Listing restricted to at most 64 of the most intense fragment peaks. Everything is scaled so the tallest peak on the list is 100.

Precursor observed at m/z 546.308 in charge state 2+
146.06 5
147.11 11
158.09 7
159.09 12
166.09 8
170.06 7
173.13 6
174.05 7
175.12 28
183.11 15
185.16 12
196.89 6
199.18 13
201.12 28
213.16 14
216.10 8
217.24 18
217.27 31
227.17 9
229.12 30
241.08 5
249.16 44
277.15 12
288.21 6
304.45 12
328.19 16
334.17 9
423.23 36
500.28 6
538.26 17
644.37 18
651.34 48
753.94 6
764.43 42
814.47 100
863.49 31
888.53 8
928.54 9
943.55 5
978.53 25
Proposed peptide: IDVLLDTFR (0.99)
Bonds covered: 7 of 8
From protein: Activating signal cointegrator 1 complex subunit 1 (ASCC1, Q8N9N2)
Location: 148-156
Protein's organism: Homo sapiens
Observed mass: 1090.601 Da
Residues whose order the peaks leave open: T7-F8
Fragment annotation: 175.12 (y1) | 423.23 (y3) | 538.26 (y4) | 651.34 (y5) | 764.43 (y6) | 863.49 (y7) | 978.53 (y8) | 229.12 (b2) | 328.19 (b3) | 158.09 (y1-NH3) | 201.12 (a2) | 185.16 (int VL-CO) | 199.18 (int LL-CO) | 213.16 (int VL) | 227.17 (int LL)

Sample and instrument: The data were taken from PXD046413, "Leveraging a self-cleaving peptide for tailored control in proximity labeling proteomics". Sampled organism(s): Homo sapiens. Conditions of this sample: material: cells; extract: streptavidin pull-down of biotinylated proteins. Proteins were proteolysed with trypsin. MS/MS acquired on Q Exactive HF. The software merged each recognised isotope cluster into one peak at charge 1.